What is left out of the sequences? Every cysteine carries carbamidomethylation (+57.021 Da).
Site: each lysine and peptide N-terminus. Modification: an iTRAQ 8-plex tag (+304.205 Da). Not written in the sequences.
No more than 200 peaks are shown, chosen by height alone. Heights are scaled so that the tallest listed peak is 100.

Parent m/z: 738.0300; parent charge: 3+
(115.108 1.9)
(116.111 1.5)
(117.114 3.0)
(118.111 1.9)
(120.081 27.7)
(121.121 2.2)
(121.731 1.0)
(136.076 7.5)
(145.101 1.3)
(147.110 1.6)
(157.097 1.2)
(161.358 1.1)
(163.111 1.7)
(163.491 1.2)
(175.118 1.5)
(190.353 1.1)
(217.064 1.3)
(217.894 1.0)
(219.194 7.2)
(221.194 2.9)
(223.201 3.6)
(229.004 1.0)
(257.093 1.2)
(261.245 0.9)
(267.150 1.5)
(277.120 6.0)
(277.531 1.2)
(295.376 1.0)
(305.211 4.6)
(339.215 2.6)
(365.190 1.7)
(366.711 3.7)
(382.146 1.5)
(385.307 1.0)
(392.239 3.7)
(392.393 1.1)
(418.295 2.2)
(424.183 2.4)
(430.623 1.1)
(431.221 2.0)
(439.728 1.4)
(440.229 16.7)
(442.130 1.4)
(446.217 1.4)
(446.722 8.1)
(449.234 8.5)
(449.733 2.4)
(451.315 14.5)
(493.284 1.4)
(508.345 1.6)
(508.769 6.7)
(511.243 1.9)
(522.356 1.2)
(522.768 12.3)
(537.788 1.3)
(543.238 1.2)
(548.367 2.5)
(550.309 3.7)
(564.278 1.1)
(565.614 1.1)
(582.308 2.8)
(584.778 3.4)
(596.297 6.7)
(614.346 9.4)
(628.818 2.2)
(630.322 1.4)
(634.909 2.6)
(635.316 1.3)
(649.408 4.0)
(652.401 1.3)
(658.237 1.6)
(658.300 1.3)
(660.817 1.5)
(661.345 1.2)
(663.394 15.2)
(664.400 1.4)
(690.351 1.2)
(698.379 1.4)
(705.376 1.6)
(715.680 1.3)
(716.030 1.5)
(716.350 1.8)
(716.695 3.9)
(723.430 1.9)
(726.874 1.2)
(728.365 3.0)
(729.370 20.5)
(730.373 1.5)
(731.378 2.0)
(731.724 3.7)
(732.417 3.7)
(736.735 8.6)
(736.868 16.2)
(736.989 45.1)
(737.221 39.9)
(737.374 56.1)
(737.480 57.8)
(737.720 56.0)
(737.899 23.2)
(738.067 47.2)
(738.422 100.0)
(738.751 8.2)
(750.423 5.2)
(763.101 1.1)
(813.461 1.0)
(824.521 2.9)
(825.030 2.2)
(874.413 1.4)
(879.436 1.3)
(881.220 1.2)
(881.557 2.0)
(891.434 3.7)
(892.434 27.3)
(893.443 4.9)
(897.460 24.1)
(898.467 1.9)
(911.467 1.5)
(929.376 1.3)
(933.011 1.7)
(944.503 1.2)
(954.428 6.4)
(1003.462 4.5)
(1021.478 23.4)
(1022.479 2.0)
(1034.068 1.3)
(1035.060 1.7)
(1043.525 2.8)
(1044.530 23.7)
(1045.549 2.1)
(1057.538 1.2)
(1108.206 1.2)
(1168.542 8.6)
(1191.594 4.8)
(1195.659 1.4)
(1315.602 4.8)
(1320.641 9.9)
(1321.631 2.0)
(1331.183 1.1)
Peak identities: 451.32 (y1+), 614.35 (y2+), 729.37 (y3+), 365.19 (y3++), 892.43 (y4+), 446.72 (y4++), 1021.48 (y5+), 511.24 (y5++), 1168.54 (y6+), 584.78 (y6++), 1315.60 (y7+), 658.30 (y7++), 392.24 (b1+), 493.28 (b2+), 550.31 (b3+), 663.39 (b4+), 750.42 (b5+), 897.46 (b6+), 1044.53 (b7+), 1191.59 (b8+), 1320.64 (b9+), 874.41 (y4-H2O+), 1003.46 (y5-H2O+), 732.42 (b5-H2O+), 879.44 (b6-H2O+), 716.70 (precursor-CH4SO+++), 424.18 (internal FFE), 136.08 (Y immonium), 305.21 (whole tag), 115.11 (reporter), 116.11 (reporter), 117.11 (reporter), 118.11 (reporter), 121.12 (reporter), 664.40 (b4+ M+1), 730.37 (y3+ M+1), 893.44 (y4+ M+1), 898.47 (b6+ M+1), 1022.48 (y5+ M+1)
Sequence: STGISM(+15.99)FFEYDM(+31.99)K, highly likely
PTMs: oxidation on M6 and dioxidation on M12; Chemical formula: C84[13C]14H150N20[15N]2O31S2; Monoisotopic mass: 2211.0689 Da; Explained intensity: 28%; Bonds covered: 12 of 12; Source protein: Tr-type G domain-containing protein (PTTT1_LOCUS10887, A0A8J9X4D6); Measured neutral mass: 2211.068 Da

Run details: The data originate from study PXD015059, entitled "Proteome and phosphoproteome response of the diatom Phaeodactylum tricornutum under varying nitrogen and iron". The sample analysed here came from Phaeodactylum tricornutum. Proteolysis: trypsin. Acquisition instrument: LTQ Orbitrap Velos.